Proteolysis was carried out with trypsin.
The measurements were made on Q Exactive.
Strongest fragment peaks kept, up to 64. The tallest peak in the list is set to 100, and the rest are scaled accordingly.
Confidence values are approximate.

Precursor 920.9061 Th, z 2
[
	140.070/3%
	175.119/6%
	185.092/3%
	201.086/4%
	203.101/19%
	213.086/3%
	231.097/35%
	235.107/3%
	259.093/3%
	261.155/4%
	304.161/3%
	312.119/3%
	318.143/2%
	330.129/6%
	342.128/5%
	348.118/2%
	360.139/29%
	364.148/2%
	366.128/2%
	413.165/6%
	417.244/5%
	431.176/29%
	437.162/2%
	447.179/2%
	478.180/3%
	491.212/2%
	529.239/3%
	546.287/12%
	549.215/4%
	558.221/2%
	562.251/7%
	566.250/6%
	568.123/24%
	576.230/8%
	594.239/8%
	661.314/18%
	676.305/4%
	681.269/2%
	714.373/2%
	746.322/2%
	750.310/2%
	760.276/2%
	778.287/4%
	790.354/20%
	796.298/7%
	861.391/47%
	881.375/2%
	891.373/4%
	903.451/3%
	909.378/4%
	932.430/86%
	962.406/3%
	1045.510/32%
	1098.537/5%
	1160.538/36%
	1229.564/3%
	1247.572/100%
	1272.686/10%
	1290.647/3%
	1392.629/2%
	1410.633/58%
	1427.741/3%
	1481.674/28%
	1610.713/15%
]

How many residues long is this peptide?
Residue count: 16.

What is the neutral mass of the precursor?
The m/z less the proton mass (1.00728), all multiplied by 2, is 1839.798 Da.

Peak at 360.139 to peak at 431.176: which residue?
The two peaks differ by 71.037; this matches alanine (A), residue mass 71.037.

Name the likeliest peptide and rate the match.
* TEEAYSDIAAEDEIER - high, 99%

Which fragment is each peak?
y1 at 175.12 | internal-EA at 201.09 | a2 at 203.10 | b2-18 at 213.09 | b2 at 231.10 | internal-AY at 235.11 | internal-EE at 259.09 | y2 at 304.16 | internal-EEA-18 at 312.12 | internal-EEA at 330.13 | b3-18 at 342.13 | internal-YSD-18 at 348.12 | b3 at 360.14 | internal-EAY at 364.15 | internal-YSD at 366.13 | b4-18 at 413.17 | y3 at 417.24 | b4 at 431.18 | internal-AYSD at 437.16 | y4 at 546.29 | b5-18 at 576.23 | b5 at 594.24 | y5 at 661.31 | b6 at 681.27 | b7-18 at 778.29 | y6 at 790.35 | b7 at 796.30 | y7 at 861.39 | b8-18 at 891.37 | b8 at 909.38 | y8 at 932.43 | b9-18 at 962.41 | y9 at 1045.51 | y10 at 1160.54 | y11-18 at 1229.56 | y11 at 1247.57 | y12-18 at 1392.63 | y12 at 1410.63 | y13 at 1481.67 | y14 at 1610.71

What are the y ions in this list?
y1, y2, y3, y4, y5, y6, y7, y8, y9, y10, y11, y12, y13 and y14.

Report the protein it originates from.
Kinetochore protein SPC24 homolog (SPC24, Q67XT3), residues 72 to 87; number of other genes with the same peptide: 1.